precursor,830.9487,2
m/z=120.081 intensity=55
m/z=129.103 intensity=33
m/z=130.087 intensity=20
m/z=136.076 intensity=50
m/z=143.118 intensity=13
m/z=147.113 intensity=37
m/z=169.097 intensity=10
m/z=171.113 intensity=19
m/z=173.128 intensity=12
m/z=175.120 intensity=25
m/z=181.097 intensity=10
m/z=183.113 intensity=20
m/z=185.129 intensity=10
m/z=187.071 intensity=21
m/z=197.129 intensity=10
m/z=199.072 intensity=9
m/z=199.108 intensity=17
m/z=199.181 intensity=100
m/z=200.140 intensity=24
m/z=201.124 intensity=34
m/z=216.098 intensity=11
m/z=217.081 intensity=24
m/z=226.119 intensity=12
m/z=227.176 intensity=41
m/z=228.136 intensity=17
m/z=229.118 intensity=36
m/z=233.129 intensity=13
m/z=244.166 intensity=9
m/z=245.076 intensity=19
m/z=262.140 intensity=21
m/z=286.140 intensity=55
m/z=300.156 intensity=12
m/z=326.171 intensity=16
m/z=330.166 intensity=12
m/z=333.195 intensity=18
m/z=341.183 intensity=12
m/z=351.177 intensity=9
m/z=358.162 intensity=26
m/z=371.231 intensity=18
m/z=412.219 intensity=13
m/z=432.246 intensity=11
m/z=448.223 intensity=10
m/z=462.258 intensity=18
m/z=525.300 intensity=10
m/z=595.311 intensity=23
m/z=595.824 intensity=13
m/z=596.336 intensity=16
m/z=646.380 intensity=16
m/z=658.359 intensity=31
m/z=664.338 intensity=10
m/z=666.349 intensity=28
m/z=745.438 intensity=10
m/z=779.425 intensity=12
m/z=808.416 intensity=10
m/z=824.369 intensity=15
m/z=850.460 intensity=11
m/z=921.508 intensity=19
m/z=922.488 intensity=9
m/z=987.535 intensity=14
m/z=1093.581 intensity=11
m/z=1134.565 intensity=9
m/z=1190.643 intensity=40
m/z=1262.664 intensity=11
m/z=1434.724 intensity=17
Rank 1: VEGIFQNQVALSIDK
Assignment confidence: 0.95
Molecular formula: C74H121N19O24 | Calculated mass: 1659.8832 Da | Mass error: -0.2 ppm | Matched intensity: 30% | Bonds covered: 9 of 14 | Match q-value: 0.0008 | Protein: TEP1-F (tep-1, Q7YTU0) | Location: 584-598 | Residues the ladder does not order: V1-E2, F5-Q6, N7-Q8, A10-L11, S12-I13
Labelled peaks:
147.113 y1 +K
262.140 y2 +D
462.258 y4 +SI
646.380 y6 +AL
745.438 y7 +V
987.535 y9 +NQ
1262.664 y11 +FQ
229.118 b2 +VE
286.140 b3 +G
129.103 y1-18
130.087 y1-17
201.124 a2
300.156 internal EGI
371.231 internal VALS
120.081 immonium F
Likely interfering peptide: NVHLEAC[Carbamidomethyl]PYSSVM[Oxidation]TGAVPLDWK (3+), giving b3 351.177, y5 658.359, b6 664.338, b7 824.369

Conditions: Species listed for the study: Caenorhabditis elegans and Homo sapiens. Proteolytic enzyme: trypsin. How were the spectra acquired? On Q Exactive HF, using HCD.